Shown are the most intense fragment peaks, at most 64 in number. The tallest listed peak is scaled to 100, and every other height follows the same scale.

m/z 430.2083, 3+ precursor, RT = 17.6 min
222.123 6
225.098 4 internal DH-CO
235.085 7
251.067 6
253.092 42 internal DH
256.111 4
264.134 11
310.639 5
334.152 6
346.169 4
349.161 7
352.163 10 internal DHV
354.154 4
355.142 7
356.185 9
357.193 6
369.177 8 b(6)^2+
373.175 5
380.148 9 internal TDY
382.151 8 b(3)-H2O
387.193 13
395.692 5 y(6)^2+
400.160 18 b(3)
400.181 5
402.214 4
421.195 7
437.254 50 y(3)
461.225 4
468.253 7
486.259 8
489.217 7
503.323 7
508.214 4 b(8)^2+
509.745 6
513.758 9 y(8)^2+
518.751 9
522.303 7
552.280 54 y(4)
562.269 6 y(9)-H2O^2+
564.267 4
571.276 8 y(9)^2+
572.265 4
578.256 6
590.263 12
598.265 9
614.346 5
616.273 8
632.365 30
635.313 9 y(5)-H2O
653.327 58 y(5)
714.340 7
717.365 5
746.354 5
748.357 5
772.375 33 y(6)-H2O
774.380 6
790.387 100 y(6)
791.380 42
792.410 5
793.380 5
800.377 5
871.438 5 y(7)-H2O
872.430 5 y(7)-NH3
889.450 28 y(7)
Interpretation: FDHVHTDYVR
Confidence: 99%
Elemental formula: C58H81N17O17
Precursor error: +2.7 ppm
Cleavages seen: 8 of 9
Stretches of unproven order: V9-R10

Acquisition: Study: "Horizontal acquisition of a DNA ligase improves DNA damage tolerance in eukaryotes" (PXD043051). The biological source of the sample is Adineta vaga. Bdelloid rotifer Adineta vaga was exposed to X-ray radiation and its soluble proteome was compared with non-irradiated animals at several times after irradiation. The aim was to find proteins induced by ionizing radiation, such as a horizontally acquired DNA ligase. The sample: material: whole animal soluble protein extract. Proteolysis: trypsin. Instrument of acquisition: timsTOF Pro.